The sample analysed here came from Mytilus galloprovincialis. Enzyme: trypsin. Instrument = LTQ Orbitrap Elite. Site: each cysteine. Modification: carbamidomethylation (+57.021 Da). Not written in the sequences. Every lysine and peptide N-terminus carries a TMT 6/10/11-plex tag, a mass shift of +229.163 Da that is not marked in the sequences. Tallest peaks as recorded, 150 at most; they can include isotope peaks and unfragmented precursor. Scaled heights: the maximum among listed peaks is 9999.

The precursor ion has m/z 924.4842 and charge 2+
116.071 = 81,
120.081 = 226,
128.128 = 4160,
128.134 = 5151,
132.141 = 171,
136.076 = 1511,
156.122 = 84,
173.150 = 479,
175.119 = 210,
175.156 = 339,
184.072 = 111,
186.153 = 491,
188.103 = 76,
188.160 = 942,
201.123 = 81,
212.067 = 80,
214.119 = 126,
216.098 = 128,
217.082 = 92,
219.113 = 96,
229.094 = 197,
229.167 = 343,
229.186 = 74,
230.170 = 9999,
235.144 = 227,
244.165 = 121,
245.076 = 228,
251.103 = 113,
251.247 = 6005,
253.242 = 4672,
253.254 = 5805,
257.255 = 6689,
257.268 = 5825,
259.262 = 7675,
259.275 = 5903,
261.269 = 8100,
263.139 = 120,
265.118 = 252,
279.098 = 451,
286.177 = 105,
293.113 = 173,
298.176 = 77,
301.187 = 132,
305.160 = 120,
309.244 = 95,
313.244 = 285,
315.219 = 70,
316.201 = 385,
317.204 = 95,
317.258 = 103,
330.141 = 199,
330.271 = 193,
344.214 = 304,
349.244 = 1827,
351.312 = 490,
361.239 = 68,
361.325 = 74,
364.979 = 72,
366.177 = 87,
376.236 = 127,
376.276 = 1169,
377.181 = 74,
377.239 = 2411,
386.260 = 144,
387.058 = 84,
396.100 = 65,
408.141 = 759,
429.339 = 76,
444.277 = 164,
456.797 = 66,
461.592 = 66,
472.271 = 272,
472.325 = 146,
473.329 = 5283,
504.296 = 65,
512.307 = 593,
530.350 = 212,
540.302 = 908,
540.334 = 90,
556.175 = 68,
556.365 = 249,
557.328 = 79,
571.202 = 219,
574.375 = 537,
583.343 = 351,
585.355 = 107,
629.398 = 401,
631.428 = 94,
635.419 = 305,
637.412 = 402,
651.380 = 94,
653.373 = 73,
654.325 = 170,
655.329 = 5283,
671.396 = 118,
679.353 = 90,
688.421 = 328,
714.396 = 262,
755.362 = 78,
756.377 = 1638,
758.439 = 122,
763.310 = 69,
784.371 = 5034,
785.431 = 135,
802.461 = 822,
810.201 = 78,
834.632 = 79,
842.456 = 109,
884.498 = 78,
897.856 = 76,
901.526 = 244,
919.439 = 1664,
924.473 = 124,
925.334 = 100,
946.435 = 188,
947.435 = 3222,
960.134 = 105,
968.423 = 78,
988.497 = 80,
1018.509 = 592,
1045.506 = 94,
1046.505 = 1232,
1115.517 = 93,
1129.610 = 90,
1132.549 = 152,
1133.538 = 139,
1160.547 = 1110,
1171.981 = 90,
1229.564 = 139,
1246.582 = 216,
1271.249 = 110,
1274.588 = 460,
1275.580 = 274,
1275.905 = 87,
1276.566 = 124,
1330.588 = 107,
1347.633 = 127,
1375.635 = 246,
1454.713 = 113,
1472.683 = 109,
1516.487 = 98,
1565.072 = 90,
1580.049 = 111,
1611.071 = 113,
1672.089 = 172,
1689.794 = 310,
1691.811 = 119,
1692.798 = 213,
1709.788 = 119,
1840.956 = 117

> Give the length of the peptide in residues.
Its length is 11 residues.

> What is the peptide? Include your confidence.
FYDEYVNNTPK
Estimated confidence: 99%

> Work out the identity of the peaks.
120.081 imm. F
128.128 tag reporter
128.134 tag reporter
136.076 imm. Y
230.170 intact tag
330.141 internal NNT
349.244 a1
376.276 y1
377.181 internal YVN
377.239 b1
408.141 internal YDE
473.329 y2
512.307 a2
540.302 b2
556.365 y3-H2O
571.202 internal YDEY
574.375 y3
655.329 b3
671.396 y4-NH3
688.421 y4
756.377 a4
784.371 b4
785.431 y5-NH3
802.461 y5
884.498 y6-NH3
901.526 y6
919.439 a5
947.435 b5
1018.509 a6
1046.505 b6
1132.549 a7
1160.547 b7
1274.588 b8
1347.633 a9
1375.635 b9
1472.683 b10

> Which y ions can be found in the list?
y1, y2, y3, y4, y5 and y6.

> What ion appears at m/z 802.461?
m/z: 802.461 | Ion: y5 | Description: the last 5 residues (NNTPK), charge 1+

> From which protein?
Dolichyl-diphosphooligosaccharide--protein glycosyltransferase subunit DAD1 (MGAL_10B033149, A0A8B6BL12), residues 12 to 22.

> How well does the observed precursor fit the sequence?
Calculated m/z 924.4826 implies an error of +1.7 ppm.